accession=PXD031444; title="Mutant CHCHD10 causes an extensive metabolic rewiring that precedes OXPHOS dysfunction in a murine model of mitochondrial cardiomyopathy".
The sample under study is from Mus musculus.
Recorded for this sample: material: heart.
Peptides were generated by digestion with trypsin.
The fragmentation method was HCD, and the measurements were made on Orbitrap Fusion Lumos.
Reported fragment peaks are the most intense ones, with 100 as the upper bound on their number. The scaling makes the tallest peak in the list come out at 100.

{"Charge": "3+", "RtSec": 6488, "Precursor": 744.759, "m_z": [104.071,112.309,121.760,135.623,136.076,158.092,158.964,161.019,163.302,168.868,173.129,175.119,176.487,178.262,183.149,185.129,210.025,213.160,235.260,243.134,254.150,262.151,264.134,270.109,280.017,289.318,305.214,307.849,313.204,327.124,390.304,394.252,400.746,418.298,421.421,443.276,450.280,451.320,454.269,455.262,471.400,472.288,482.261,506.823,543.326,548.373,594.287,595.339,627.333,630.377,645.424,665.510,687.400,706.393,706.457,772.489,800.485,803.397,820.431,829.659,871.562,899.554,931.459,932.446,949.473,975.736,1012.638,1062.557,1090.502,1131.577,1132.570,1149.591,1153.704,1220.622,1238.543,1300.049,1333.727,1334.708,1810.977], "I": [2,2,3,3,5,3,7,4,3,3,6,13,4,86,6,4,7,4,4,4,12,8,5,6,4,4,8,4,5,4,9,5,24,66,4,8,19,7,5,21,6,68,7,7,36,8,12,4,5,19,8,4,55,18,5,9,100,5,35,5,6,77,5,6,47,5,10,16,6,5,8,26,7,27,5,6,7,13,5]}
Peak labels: y1 +R (175.12), y2 +S (262.15), y4 +PL (472.29), y5 +A (543.33), y6 +Y (706.39), y7 +N (820.43), y8 +E (949.47), y9 +L (1062.56), y10 +S (1149.59), y11 +A (1220.62), b1 +[+304.2071]-L (418.30), b3 +PN[+0.9840] (630.38), b4 +G (687.40), b5 +L (800.49), b6 +V (899.55), b7 +I (1012.64), y1-NH3 (158.09), y4-NH3 (455.26), y8-H2O (931.46), y8-NH3 (932.45), y10-H2O (1131.58), y10-NH3 (1132.57), a1 (390.30), a5 (772.49), a6 (871.56), int(IA) (185.13), int(LV) (213.16), int(LE) (243.13), int(PN[+0.9840]G) (270.11), int(PN[+0.9840]GLV) (482.26), imm(Y) (136.08), cleaved tag (305.21)
Likeliest peptide: [+304.2071]-LPN[+0.9840]GLVIASLENYAPLSR
Assignment confidence: near certain
Modified residues: a TMTpro tag on the N-terminus and deamidation on N3
Share of listed intensity explained: 67%
Bonds covered: 15 of 17
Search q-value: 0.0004
Order taken from the database: P2-N3, P15-L16